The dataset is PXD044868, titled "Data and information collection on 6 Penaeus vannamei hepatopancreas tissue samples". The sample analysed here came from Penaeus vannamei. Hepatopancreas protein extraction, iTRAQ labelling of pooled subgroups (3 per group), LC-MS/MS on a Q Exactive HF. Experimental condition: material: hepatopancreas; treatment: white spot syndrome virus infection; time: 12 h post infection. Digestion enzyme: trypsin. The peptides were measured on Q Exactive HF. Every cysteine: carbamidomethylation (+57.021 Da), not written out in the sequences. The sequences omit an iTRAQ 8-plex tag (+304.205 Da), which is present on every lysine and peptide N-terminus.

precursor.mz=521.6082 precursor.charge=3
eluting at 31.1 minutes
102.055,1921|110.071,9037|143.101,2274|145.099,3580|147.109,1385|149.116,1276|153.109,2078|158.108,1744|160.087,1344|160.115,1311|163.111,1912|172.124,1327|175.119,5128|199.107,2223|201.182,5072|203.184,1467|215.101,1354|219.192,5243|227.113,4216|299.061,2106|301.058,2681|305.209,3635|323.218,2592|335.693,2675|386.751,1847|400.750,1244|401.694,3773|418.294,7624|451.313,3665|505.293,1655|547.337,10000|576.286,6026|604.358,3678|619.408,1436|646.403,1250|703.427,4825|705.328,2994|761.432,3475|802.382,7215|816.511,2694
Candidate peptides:
1. LEVDPETYHR, probability 0.99
Mods: only the fixed ones
Theoretical neutral mass: 1561.8043 Da
Share of listed intensity explained: 48%
Source protein: Hemocytin (C7M84_019117, A0A3R7QC43)
Protein positions: 228-237
Precursor neutral mass: 1561.803 Da
Peak annotations: Imm-E at 102.055 | Imm-H at 110.071 | y1+ at 175.119 | int(VD) at 215.101 | intact tag at 305.209 | y6++ at 401.694 | b1+ at 418.294 | b2+ at 547.337 | y4+ at 576.286 | b3+ at 646.403 | y5+ at 705.328 | b4+ at 761.432 | y6+ at 802.382